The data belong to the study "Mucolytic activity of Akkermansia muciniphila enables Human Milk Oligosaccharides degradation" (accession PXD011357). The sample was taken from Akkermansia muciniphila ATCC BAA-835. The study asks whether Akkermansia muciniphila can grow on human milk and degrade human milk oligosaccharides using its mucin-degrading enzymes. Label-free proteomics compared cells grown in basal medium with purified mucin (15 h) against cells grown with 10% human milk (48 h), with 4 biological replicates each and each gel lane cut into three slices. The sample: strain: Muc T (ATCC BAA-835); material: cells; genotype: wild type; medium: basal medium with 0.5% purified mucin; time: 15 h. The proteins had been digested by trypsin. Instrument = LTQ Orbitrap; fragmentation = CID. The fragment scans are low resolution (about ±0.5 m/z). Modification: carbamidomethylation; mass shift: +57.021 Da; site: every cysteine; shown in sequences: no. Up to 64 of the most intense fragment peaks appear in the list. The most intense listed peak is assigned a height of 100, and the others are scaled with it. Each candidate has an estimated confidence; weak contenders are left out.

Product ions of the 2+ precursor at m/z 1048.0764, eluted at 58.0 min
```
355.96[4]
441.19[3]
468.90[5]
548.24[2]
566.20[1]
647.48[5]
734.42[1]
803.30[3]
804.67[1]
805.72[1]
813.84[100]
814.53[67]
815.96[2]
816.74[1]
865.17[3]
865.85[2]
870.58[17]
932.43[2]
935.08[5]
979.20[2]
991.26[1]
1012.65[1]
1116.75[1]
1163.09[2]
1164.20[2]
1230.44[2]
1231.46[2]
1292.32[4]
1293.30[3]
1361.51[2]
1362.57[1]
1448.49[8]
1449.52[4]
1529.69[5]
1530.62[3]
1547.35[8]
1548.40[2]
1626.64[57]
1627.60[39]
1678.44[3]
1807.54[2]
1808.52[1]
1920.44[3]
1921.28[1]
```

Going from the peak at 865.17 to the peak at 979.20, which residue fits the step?
It works out to 114.03, which fits asparagine (N) (residue mass 114.04).

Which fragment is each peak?
ion	m/z
y15^2+	813.84
y15	1626.64
y15 isotope	1627.60
y16^2+	870.58
b14	1448.49
b4	468.90
y17^2+	935.08
b3	355.96
b14 isotope	1449.52
b12	1292.32
y7	803.30
b16	1678.44
a4	441.19
b12 isotope	1293.30
b8	865.17
y11	1230.44
y11 isotope	1231.46
b9	979.20

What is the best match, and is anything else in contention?
LLEIPPAMNALEGVVMELR - 0.90